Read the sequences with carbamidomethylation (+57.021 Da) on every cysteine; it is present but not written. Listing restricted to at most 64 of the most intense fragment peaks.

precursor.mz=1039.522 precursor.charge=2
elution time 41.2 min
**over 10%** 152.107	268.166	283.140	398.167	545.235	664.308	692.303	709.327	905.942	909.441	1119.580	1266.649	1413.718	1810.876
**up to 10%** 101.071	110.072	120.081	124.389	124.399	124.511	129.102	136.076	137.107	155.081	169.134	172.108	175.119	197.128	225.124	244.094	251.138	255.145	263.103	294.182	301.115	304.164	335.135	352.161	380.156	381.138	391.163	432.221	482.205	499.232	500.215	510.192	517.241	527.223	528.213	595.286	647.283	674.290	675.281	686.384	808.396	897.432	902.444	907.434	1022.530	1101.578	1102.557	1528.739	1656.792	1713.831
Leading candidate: AK[+68.0262]PGQDFFPLTVNYQER
Match confidence: near certain
Other candidates: none found
Modifications: crotonylation on K2
Formula: C96H140N24O28
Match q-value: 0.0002
Taxon: Escherichia coli
Precursor neutral mass: 2077.029 Da
Order not shown by the fragments: A1-K2
Matched peaks: 1119.58 y9; 398.17 internal-PGQD; 283.14 internal-PGQ; 1266.65 y10; 1810.88 y15; 268.17 b2; 692.30 y5-NH3; 1413.72 y11; 905.94 y15^2; 545.24 internal-PGQDF; 909.44 y7; 709.33 y5; 1528.74 y12; 251.14 b2-NH3; 175.12 y1; 120.08 immonium F; 101.07 immonium Q; 808.40 y6; 1022.53 y8; 136.08 immonium Y; 155.08 internal-PG; 595.29 y4; 1102.56 y9-NH3; 897.43 y15-NH3^2; 432.22 y3; 301.12 internal-GQD; 244.09 internal-QD; 1713.83 y14; 263.10 internal-DF; 304.16 y2; 391.16 internal-QDF; 294.18 internal-K[+68.0262]P; 1656.79 y13; 1101.58 y9-H2O

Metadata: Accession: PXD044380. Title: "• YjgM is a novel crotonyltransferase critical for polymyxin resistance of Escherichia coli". The sample was prepared from Escherichia coli. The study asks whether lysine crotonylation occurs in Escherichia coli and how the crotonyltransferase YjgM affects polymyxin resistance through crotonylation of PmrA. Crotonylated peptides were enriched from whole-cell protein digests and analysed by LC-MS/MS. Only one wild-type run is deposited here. Whole-cell protein digested with trypsin; crotonyl-lysine peptides enriched with anti-crotonyl resin; nanoLC on a 15 cm C18 column with a 40 min gradient; NSI Q Exactive Plus MS/MS. Conditions of this sample: material: whole-cell protein; genotype: wild type; extract: crotonyl-lysine peptide enrichment. Proteolysis was carried out with trypsin. The fragmentation method was HCD.